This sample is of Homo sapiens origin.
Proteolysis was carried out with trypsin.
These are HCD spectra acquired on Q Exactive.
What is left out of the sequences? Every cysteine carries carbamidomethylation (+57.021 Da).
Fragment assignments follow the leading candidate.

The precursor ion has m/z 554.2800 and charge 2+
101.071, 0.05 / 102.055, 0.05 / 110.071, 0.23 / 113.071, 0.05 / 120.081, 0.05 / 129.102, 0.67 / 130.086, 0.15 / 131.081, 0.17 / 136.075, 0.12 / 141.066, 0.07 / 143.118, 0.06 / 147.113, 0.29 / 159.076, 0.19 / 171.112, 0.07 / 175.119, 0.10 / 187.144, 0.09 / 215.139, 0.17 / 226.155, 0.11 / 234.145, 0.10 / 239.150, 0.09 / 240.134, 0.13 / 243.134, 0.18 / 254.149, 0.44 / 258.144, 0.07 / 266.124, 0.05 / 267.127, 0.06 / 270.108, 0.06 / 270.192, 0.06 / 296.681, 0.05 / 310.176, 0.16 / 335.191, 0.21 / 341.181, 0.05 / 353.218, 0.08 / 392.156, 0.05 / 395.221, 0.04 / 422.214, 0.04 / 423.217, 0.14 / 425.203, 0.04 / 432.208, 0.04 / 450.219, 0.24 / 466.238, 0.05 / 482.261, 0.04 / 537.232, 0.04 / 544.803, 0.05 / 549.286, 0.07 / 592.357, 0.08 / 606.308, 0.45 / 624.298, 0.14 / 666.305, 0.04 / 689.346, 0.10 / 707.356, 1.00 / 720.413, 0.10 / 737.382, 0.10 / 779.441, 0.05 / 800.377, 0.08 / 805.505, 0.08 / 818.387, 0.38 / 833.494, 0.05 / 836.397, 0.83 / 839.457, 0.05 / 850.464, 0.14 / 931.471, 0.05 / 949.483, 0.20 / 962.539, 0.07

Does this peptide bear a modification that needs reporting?
Yes, this peptide has deamidation on Q4.

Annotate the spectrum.
y1 = 147.113; y2 = 234.145; y3 = 335.191; y4 = 450.219; y5 = 549.286; y6 = 606.308; y7 = 707.356; y8 = 836.397; y9 = 949.483; b2 = 159.076; y1-H2O = 129.102; y1-NH3 = 130.086; y4-H2O = 432.208; y7-H2O = 689.346; y8-H2O = 818.387; y9-H2O = 931.471; y9-H2O++ = 466.238; b2-H2O = 141.066; b3-H2O = 254.149; a2 = 131.081; TI-CO internal = 187.144; TI internal = 215.139; TGV-H2O internal = 240.134; IQ(+0.98) internal = 243.134; TGV internal = 258.144

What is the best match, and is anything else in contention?
GTIQ(+0.98)TGVDTSK (99%)

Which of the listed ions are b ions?
b2.

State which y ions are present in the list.
y1, y2, y3, y4, y5, y6, y7, y8 and y9.

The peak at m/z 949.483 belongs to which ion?
The peak at m/z 949.483 is y9: the last 9 residues (IQTGVDTSK), charge 1+.